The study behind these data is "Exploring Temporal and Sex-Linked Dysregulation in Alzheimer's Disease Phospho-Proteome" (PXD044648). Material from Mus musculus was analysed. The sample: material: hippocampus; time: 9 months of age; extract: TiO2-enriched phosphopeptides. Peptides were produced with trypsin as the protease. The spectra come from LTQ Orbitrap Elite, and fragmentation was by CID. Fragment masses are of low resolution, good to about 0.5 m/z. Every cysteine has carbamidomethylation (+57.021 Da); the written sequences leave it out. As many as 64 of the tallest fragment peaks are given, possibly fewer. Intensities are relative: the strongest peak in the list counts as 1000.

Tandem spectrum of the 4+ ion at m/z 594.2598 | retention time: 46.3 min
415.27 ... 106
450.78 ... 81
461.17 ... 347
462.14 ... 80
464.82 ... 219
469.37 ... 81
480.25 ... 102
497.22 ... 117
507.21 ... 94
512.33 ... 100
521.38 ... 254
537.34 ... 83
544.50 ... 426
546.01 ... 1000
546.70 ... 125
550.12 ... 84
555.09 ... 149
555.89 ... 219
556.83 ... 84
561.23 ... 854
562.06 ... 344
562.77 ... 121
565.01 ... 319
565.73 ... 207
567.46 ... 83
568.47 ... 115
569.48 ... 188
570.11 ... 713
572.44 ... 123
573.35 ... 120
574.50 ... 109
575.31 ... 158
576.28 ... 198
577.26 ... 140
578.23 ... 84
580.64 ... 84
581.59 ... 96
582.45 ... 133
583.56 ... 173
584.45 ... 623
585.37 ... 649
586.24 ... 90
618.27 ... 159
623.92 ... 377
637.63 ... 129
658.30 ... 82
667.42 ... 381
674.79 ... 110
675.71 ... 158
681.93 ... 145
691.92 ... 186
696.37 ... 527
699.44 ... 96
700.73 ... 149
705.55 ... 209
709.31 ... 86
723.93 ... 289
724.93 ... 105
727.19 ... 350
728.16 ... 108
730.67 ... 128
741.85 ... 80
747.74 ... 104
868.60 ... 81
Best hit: SPERTEEVLSPDGS[Phospho]PSKS[Phospho]PSK - 50%; else SPERTEEVLSPDGS[Phospho]PSKSPS[Phospho]K - 10%; else SPERTEEVLSPDGS[Phospho]PS[Phospho]KSPSK - 5%; else SPERTEEVLSPDGSPSKS[Phospho]PS[Phospho]K - 5%
The peaks do not settle the modification site.
Annotation, assuming the first: 570.11 is precursor-H3PO4 4+ | 667.42 is y12 2+ | 623.92 is y11 2+ | 565.01 is b10 2+ | 723.93 is y13 2+ | 699.44 is b13 2+